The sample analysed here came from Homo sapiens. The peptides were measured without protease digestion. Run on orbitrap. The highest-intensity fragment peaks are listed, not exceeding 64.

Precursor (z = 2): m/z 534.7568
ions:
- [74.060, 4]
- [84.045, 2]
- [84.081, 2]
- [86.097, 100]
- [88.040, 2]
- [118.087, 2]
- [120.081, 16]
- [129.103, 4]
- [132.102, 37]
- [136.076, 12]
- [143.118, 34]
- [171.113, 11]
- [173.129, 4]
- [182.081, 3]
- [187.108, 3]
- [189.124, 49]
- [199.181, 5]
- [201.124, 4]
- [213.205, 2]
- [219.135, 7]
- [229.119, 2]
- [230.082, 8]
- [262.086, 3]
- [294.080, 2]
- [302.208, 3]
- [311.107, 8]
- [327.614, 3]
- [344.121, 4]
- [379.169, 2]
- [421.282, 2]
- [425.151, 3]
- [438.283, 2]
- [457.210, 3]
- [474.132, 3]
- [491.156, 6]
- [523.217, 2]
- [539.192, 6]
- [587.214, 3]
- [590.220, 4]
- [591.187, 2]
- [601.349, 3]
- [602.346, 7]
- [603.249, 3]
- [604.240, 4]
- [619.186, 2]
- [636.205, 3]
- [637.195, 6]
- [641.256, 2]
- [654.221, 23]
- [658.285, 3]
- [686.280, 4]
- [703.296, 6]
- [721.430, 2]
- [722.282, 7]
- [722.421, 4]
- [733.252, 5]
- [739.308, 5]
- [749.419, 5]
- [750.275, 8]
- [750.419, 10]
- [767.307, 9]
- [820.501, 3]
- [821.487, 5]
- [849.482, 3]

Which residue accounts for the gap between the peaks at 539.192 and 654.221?
The spacing comes out at 115.029. That corresponds to aspartate (D), residue mass 115.027.

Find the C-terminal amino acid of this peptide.
That is leucine or isoleucine (L/I).

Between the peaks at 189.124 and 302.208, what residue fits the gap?
The peaks are 113.084 apart, matching leucine or isoleucine (L/I) with residue mass 113.084.

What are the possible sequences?
- YM(+15.99)NNDLIGL 0.99

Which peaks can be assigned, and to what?
132.102 y(1), 189.124 y(2), 302.208 y(3), 311.107 b(2), 425.151 b(3), 539.192 b(4), 654.221 b(5), 767.307 b(6), 171.113 y(2)-H2O, 590.220 b(5)-CH4SO, 636.205 b(5)-H2O, 637.195 b(5)-NH3, 750.275 b(6)-NH3, 739.308 a(6), 201.124 DL-CO internal, 229.119 DL internal, 262.086 M(+15.99)N internal, 344.121 NND internal, 491.156 M(+15.99)NND internal, 86.097 imm. L/I, 88.040 imm. D, 136.076 imm. Y

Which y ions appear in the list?
y1, y2 and y3.

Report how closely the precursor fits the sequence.
Theoretical m/z 534.7551; mass error +3.1 ppm.